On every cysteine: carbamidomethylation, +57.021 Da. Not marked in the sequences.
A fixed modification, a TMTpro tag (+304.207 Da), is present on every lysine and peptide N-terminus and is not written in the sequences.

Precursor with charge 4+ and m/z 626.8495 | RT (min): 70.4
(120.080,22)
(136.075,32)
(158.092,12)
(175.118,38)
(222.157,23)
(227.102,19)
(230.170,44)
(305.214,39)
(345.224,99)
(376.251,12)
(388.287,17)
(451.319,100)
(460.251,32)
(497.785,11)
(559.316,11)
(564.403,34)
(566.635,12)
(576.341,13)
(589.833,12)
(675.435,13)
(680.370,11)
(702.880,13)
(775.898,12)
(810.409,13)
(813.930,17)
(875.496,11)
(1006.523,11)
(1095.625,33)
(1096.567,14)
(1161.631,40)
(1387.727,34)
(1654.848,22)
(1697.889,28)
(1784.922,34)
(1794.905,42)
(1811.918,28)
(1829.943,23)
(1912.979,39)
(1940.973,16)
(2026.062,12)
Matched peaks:
451.319 y1 +K
564.403 y2 +L
576.341 b2 +RD
875.496 b5 +ELG
589.833 b7^2 +FR
702.880 b9^2 +PE
1654.848 b11 +YS
1940.973 b14 +ASQ
675.435 y3-17
2026.062 y15-18
559.316 b2-17
1161.631 b7-17
1387.727 b9-17
775.898 b10-17^2
1794.905 b13-18
1912.979 a14
227.102 internal PE
120.080 F immonium
136.075 Y immonium
305.214 intact tag
Matches:
- RDELGFRPEYSASQLK (90%)
PTMs: only the fixed ones | Monoisotopic mass: 2503.3680 Da | Precursor mass error: +0.3 ppm | Bonds covered: 7 of 15 | Taxon: Mus musculus | Residues whose order the peaks leave open: R1-D2, E3-G5, F6-R7, P8-E9, Y10-S11, A12-Q14

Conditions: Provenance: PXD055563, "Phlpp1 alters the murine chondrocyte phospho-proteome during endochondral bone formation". Organism: Mus musculus. Sample details: material: chondrocytes; extract: total protein (unenriched); fraction: 04. Proteolysis: trypsin. Note that the instrument was Orbitrap Fusion Lumos.